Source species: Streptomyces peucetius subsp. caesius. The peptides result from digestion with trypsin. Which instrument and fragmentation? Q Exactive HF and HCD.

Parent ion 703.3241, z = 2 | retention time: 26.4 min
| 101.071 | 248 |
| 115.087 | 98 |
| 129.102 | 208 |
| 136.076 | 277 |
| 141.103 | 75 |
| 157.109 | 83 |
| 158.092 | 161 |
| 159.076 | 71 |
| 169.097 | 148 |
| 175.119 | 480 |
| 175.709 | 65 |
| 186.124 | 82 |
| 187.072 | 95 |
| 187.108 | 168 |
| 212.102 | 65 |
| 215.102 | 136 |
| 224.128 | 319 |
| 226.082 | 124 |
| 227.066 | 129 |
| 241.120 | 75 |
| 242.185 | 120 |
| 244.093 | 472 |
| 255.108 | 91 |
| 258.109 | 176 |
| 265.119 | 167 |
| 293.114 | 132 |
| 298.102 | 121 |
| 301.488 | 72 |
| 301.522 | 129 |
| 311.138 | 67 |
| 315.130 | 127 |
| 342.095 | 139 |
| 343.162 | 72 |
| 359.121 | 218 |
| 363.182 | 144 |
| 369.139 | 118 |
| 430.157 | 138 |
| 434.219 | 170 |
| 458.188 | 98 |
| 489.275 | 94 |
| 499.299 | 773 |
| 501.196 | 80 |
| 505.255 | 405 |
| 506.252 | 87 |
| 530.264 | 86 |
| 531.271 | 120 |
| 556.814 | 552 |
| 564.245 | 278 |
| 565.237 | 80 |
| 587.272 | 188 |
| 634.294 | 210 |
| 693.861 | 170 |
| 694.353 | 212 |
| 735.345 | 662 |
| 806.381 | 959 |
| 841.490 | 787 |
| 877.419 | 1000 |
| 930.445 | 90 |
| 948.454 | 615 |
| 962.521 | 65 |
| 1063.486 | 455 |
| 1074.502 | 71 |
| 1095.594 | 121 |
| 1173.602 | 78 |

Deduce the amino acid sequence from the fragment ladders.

The precursor m/z of 703.3241 at charge 2+ translates to a neutral mass of 1404.634 Da.

y series | from C-terminus | start H2O + H+ (19.018):
y1 175.119: +156.101 = R
y3 363.182: +188.063 = a gap that may be G + M, or S + T (this step gives no order)
y4 434.219: +71.037 = A
y5 505.255: +71.036 = A
y6 634.294: +129.039 = E
y7 735.345: +101.051 = T
y8 806.381: +71.036 = A
y9 877.419: +71.038 = A
y10 948.454: +71.035 = A
y11 1063.486: +115.032 = D
The last y ion falls 342.15 short of MH+, which corresponds to a gap (residues unknown)

With a proton (1.007) as the starting point, the b ladder from the N-terminus reads:
b2 215.102: +214.095 = a gap that may be D + V (this step gives no order)
b3 343.162: +128.060 = Q
b4 458.188: +115.026 = D

Together the steps give [214.095]QDAAATEAA[188.063]R, with each open stretch written as its mass.

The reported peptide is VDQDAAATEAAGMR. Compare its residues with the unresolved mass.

214.095 = VD (calculated 214.095)
188.063 = GM (calculated 188.062)
Its calculated mass is 1404.630 Da, and the precursor gives 1404.634.

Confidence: 99%
Fragment assignments: imm(Q) = 101.071, y1-H2O = 157.109, y1-NH3 = 158.092, internal DA-CO = 159.076, y1 = 175.119, internal DA = 187.072, a2 = 187.108, b2 = 215.102, internal DQ = 244.093, internal DAA = 258.109, internal QDA = 315.130, b3 = 343.162, internal DQD = 359.121, y3 = 363.182, internal DQDA = 430.157, y4 = 434.219, b4 = 458.188, y5 = 505.255, y12-H2O^2 = 587.272, y6 = 634.294, y7 = 735.345, y8 = 806.381, y9 = 877.419, y10-H2O = 930.445, y10 = 948.454, y11 = 1063.486